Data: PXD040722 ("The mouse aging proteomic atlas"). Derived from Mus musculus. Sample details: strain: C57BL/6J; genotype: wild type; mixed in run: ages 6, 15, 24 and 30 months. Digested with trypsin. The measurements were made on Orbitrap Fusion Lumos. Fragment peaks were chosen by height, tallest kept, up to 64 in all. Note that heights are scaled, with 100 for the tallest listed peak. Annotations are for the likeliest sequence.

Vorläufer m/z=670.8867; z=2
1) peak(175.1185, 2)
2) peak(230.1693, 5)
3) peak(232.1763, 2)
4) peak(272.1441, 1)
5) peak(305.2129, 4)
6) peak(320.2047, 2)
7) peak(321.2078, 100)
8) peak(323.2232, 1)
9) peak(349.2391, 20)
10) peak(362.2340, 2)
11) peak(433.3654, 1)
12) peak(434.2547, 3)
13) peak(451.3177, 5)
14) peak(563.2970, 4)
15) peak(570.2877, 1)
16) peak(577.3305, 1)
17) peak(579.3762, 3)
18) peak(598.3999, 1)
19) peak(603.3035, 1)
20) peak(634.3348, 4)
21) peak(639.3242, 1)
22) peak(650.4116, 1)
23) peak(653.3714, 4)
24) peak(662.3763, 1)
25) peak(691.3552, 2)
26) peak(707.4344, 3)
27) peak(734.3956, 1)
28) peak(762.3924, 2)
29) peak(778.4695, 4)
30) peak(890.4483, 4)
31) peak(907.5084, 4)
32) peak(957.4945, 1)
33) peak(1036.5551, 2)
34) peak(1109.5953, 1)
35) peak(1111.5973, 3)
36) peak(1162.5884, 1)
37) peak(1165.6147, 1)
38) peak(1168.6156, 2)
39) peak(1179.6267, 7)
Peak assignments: y1 +K[TMTpro] = 451.3177; y2 +Q = 579.3762; y3 +A = 650.4116; y4 +G = 707.4344; y5 +A = 778.4695; y6 +E = 907.5084; b1 +[TMTpro]-E = 434.2547; b2 +E = 563.2970; b3 +A = 634.3348; b4 +G = 691.3552; b5 +A = 762.3924; b6 +Q = 890.4483; a5 = 734.3956; p-NH3(2+) = 662.3763; intact tag = 305.2129
Peptide call: [TMTpro]-EEAGAQK[TMTpro] (0.99)
Theoretical neutral mass: 1339.7593 Da | Matched intensity: 21% | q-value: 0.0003 | Source protein: Zinc finger protein 41 (Zfp41, Q02526) | Location: 16-22 | Organism: Mus musculus | Observed mass: 1339.759 Da | Order taken from the database: none